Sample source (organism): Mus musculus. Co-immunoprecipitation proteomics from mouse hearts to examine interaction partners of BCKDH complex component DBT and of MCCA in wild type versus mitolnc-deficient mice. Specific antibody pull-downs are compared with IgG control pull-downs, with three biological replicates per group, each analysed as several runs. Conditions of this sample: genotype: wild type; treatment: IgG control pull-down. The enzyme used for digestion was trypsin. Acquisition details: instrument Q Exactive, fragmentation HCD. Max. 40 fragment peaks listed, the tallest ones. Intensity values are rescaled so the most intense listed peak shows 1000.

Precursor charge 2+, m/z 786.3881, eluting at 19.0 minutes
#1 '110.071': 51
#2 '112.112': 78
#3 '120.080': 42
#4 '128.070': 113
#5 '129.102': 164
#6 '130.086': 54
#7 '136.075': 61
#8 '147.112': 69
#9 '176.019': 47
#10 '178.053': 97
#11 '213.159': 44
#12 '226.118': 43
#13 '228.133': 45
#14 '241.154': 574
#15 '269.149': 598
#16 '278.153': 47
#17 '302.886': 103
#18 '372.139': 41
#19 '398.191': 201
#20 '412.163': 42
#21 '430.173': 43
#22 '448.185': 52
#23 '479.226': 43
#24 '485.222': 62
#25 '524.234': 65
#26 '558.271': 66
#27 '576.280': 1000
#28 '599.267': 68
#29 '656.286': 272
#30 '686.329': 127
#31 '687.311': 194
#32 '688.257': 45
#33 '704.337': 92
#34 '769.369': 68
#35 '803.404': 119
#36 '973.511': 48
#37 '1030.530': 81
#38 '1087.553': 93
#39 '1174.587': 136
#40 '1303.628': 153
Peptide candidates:
* [Delta:H(2)C(2)]-LEESGGGLVQPGGSMK | 0.80
* [Delta:H(2)C(2)]-IEESGGGLVQPGGSMK | 0.10
* anything else | 0.10
The sequence fits with Ile and with Leu.
Assignments under the best match:
* 147.112 = y1
* 278.153 = y2
* 479.226 = y5
* 576.280 = y6
* 704.337 = y7
* 803.404 = y8
* 973.511 = y10
* 1030.530 = y11
* 1087.553 = y12
* 1174.587 = y13
* 1303.628 = y14
* 269.149 = b2
* 398.191 = b3
* 485.222 = b4
* 599.267 = b6
* 656.286 = b7
* 769.369 = b8
* 129.102 = y1-18
* 130.086 = y1-17
* 558.271 = y6-18
* 686.329 = y7-18
* 687.311 = y7-17
* 524.234 = b5-18
* 112.112 = a1
* 241.154 = a2
* 213.159 = int LV
* 226.118 = int QP
* 228.133 = int VQ
* 430.173 = int PGGSM